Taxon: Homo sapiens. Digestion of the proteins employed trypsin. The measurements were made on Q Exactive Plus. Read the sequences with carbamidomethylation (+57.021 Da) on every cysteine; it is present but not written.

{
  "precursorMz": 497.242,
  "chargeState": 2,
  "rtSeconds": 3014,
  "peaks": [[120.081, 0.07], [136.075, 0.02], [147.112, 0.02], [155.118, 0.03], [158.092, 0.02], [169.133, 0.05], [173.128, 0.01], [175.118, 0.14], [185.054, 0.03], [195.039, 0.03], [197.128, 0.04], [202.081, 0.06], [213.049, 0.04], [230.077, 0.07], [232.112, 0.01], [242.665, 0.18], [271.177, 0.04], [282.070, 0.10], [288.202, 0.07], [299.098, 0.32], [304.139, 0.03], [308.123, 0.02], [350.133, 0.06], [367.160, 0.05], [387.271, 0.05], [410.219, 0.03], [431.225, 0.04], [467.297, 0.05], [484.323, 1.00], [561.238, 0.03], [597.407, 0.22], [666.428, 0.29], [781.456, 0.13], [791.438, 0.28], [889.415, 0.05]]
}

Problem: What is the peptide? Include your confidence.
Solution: NDS(+79.97)LPVLR - 99%

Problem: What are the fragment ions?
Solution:
y1-NH3	158.092
PV-CO internal	169.133
y1	175.118
PV internal	197.128
a2	202.081
b2-NH3	213.049
b2	230.077
y4(2+)	242.665
y2-NH3	271.177
y2	288.202
b3-H3PO4	299.098
y3	387.271
y4-NH3	467.297
y4	484.323
y5	597.407
y6-H3PO4	666.428
y7-H3PO4	781.456

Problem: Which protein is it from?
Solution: Isoform 5 of Mitochondrial fission factor (MFF, Q9GZY8-5), residues 144 to 151.